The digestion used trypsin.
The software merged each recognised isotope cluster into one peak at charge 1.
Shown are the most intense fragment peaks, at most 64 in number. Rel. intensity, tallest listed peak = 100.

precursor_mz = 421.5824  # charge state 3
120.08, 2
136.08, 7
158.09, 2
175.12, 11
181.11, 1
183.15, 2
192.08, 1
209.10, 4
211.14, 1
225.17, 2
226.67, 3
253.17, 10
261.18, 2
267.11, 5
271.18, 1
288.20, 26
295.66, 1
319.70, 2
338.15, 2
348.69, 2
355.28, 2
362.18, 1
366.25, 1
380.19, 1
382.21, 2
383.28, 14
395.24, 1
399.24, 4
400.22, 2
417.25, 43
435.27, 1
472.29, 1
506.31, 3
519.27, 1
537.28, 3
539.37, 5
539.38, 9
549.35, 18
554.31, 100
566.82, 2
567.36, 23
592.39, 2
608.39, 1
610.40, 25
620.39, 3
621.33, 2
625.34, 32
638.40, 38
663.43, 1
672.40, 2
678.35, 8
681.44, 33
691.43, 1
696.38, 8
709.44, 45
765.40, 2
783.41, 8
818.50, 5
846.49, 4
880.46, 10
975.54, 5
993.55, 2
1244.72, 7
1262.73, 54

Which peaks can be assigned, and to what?
y1 +R	175.12
y2 +L	288.20
y3 +E	417.25
y4 +H	554.31
y5 +A	625.34
y6 +A	696.38
y6(2+)	348.69
y7 +S	783.41
y8 +P	880.46
y9 +L	993.55
b3 +LRL	383.28
b5 +PS	567.36
b6 +A	638.40
b6(2+)	319.70
b7 +A	709.44
b8 +H	846.49
b9 +E	975.54
y1-NH3	158.09
y2-NH3	271.18
y3-H2O	399.24
y3-NH3	400.22
y4-NH3	537.28
y7-H2O	765.40
y10-NH3(2+)	566.82
b2-NH3	253.17
b3-NH3	366.25
b5-H2O	549.35
b6-H2O	620.39
b7-H2O	691.43
a3	355.28
a5	539.37
a6	610.40
a7	681.44
a8	818.50
prec	1262.73
internal-AH-CO	181.11
internal-LP-CO	183.15
internal-AH	209.10
internal-LP	211.14
internal-HE	267.11
internal-AHE	338.15
internal-HEL-H2O	362.18
internal-HEL	380.19

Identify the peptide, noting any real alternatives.
1. LRLPSAAHELR [very strong]

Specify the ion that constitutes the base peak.
The peak at m/z 554.31 comes from y4, that is, the last 4 residues (HELR), charge 1+.

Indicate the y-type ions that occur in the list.
y1, y2, y3, y4, y5, y6, y7, y8 and y9.